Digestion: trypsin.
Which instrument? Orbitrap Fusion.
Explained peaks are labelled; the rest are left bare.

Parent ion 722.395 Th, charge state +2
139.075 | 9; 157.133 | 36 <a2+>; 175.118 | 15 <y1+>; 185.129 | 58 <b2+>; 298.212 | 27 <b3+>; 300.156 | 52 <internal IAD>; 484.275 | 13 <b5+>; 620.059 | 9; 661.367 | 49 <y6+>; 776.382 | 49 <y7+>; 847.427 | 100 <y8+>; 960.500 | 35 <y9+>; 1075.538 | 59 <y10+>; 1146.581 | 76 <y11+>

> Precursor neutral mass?
Multiplying (m/z − 1.00728) by 2 gives a neutral mass of 1442.775 Da.

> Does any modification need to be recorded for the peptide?
Negative.

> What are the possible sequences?
ALIADIADSTQGLR (very strong)

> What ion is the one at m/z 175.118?
The annotation at m/z 175.118 is y1+, which stands for the last residue (R), charge 1+.

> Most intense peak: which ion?
The ion at m/z 847.427 is y8+, corresponding to the last 8 residues (ADSTQGLR), charge 1+.

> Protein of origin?
SET domain-containing protein (CHLRE_07g334250v5, A0A2K3DK27), residues 498 to 511.

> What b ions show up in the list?
b2, b3 and b5.